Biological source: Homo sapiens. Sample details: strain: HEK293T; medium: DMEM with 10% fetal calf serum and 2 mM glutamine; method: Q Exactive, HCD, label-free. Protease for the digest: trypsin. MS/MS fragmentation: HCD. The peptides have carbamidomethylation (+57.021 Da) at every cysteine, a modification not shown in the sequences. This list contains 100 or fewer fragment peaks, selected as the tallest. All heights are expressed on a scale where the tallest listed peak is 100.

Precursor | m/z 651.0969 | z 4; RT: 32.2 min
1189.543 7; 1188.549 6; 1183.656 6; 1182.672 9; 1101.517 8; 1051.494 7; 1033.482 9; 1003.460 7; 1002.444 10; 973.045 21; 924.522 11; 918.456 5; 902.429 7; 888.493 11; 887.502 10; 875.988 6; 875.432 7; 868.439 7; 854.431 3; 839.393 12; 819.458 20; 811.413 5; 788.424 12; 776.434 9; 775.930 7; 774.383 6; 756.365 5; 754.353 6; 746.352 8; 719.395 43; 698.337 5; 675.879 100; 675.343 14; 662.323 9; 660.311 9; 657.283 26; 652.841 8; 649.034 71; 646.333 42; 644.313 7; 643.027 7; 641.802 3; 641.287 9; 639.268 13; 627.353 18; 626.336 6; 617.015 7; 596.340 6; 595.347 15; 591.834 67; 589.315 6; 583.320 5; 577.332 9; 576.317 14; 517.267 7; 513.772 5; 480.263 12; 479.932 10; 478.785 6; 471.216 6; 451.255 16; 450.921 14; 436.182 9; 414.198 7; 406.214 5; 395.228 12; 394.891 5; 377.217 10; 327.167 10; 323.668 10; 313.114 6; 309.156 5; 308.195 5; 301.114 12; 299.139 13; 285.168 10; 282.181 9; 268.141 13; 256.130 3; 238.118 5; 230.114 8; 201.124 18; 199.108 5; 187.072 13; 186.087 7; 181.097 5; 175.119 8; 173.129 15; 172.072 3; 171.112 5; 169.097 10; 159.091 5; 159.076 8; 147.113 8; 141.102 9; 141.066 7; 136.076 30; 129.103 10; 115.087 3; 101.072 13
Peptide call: ADSGPTQPPLSLSPAPETKRPGQAAK (90%)
Mods: none
Monoisotopic mass: 2600.3558 Da
Error: +1.0 ppm
Bonds covered: 12 of 25
Species: Homo sapiens
Measured neutral mass: 2600.358 Da
Residues the ladder does not order: A1-D2, S3-Q7, P16-E17, T18-A25
Matched peaks: 147.11 = y1, 478.79 = y9(2+), 591.83 = y11(2+), 394.89 = y11(3+), 627.35 = y12(2+), 675.88 = y13(2+), 450.92 = y13(3+), 719.40 = y14(2+), 479.93 = y14(3+), 775.93 = y15(2+), 819.46 = y16(2+), 875.99 = y17(2+), 924.52 = y18(2+), 973.05 = y19(2+), 649.03 = y19(3+), 187.07 = b2, 657.28 = b7, 129.10 = y1-H2O, 201.12 = y2-NH3, 583.32 = y11-NH3(2+), 313.11 = b4-H2O, 639.27 = b7-H2O, 159.08 = a2, 141.10 = int PA-CO, 169.10 = int PA, 171.11 = int PT-CO, 181.10 = int PT-H2O, 186.09 = int GQ, 199.11 = int PT, 230.11 = int TQ, 238.12 = int GPT-H2O, 256.13 = int GPT, 308.20 = int PPL, 309.16 = int PTQ-H2O, 327.17 = int PTQ, 395.23 = int PPLS, 595.35 = int PPLSLS, 101.07 = immonium Q, 451.26 = y13(3+) isotope, 480.26 = y14(3+) isotope, 776.43 = y15(2+) isotope